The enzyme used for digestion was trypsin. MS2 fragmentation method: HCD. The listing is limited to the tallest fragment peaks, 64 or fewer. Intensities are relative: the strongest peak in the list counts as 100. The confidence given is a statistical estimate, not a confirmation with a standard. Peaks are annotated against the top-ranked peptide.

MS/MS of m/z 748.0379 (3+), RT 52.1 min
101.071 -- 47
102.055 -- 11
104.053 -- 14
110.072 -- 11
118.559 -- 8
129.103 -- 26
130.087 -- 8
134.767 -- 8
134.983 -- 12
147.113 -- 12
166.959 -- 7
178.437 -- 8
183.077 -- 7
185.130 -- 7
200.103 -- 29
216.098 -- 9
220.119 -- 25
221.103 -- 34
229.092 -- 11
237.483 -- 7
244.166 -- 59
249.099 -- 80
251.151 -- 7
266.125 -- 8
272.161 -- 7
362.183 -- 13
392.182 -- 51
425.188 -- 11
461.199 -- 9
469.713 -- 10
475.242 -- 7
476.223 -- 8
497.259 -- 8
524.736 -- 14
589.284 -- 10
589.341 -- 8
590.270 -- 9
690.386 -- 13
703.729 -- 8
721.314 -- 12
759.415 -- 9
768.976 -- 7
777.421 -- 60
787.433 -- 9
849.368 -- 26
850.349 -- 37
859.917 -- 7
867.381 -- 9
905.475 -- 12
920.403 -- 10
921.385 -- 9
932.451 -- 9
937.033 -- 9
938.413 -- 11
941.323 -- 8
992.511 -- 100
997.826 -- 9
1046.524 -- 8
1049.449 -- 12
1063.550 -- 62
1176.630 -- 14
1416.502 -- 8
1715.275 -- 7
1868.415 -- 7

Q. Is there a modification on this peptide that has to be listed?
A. No, nothing to report.

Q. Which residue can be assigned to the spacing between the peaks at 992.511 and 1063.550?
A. Gap 71.039: alanine (A), residue mass 71.037.

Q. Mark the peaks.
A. 147.113: y1 +K, 589.341: y5, 690.386: y6 +T, 777.421: y7 +S, 905.475: y8 +Q, 992.511: y9 +S, 1063.550: y10 +A, 1176.630: y11 +L, 932.451: y17²⁺, 266.125: b2 +QH, 867.381: b7, 938.413: b8 +A, 469.713: b8²⁺, 129.103: y1-H2O, 130.087: y1-NH3, 759.415: y7-H2O, 1046.524: y10-NH3, 249.099: b2-NH3, 362.183: b3-NH3, 475.242: b4-H2O, 476.223: b4-NH3, 589.284: b5-H2O, 590.270: b5-NH3, 721.314: b6-NH3, 849.368: b7-H2O, 850.349: b7-NH3, 425.188: b7-H2O²⁺, 920.403: b8-H2O, 921.385: b8-NH3, 461.199: b8-NH3²⁺, 1049.449: b9-NH3, 524.736: b9-H2O²⁺, 101.071: a1, 185.130: internal-LA, 200.103: internal-AQ, 216.098: internal-SQ, 229.092: internal-NN, 251.151: internal-HL, 272.161: internal-LAS, 102.055: imm(E), 104.053: imm(M), 110.072: imm(H)

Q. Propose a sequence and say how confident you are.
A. QHLNNMEAQLASQSTQRTGK, 0.99

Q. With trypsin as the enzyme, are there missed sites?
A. 1 altogether: after R17.